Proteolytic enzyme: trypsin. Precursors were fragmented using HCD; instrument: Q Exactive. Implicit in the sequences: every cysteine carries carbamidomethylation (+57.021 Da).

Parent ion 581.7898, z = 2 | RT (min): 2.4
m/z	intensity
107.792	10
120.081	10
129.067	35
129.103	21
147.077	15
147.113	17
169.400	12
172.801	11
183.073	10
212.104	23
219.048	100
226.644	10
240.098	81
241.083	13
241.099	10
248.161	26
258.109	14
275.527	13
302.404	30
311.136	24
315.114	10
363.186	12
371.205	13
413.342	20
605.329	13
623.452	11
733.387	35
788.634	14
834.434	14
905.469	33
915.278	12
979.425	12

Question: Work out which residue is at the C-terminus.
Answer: K = lysine.

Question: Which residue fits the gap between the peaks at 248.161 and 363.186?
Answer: Observed difference: 115.025. Matching residue: aspartate (D). Residue mass: 115.027.

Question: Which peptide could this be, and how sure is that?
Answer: {"EQATGAK(gg)DTK": 0.99}

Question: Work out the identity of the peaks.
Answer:
y1+	147.113
y2+	248.161
y3+	363.186
y4+	605.329
y6+	733.387
y7+	834.434
y8+	905.469
b2+	258.109
y1-H2O+	129.103
b2-H2O+	240.098
b2-NH3+	241.083
b3-H2O+	311.136
int GA	129.067
int GAK(gg)	371.205

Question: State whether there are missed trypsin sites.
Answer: Missed cleavages: none.

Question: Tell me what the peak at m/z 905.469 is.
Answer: m/z: 905.469 | Ion: y8+ | Description: the last 8 residues (ATGAKDTK), charge 1+